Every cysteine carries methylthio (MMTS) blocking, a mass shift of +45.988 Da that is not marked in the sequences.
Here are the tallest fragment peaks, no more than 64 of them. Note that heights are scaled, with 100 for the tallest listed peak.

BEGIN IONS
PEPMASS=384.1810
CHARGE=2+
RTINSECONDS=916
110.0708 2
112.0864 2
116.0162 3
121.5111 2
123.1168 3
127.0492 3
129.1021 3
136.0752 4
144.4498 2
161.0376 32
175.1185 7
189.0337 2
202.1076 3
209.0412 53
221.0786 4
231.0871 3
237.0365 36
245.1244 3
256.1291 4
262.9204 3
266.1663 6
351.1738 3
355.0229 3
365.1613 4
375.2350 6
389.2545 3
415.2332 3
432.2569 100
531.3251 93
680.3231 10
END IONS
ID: SCVGLSR
Match probability: 0.99
Next best: none
Chemical formula: C29H54N10O10S2
Calculated mass: 766.3466 Da
Matched intensity: 79%
Cleavages seen: 5 of 6
Protein's organism: Homo sapiens
Cleavage: one end was not made by the enzyme
Residues the ladder does not order: L5-S6
Annotation:
175.1185	y1+
375.2350	y3+
432.2569	y4+
531.3251	y5+
266.1663	y5++
680.3231	y6+
237.0365	b2+
245.1244	y2-NH3+
415.2332	y4-NH3+
209.0412	a2+
112.0864	imm(R-NH3)

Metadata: The sample is from Homo sapiens. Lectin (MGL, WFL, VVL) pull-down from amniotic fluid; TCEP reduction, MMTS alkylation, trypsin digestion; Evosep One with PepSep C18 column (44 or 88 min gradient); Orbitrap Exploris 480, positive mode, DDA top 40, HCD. Protein cleavage by trypsin. The spectra were recorded on Orbitrap Exploris 480.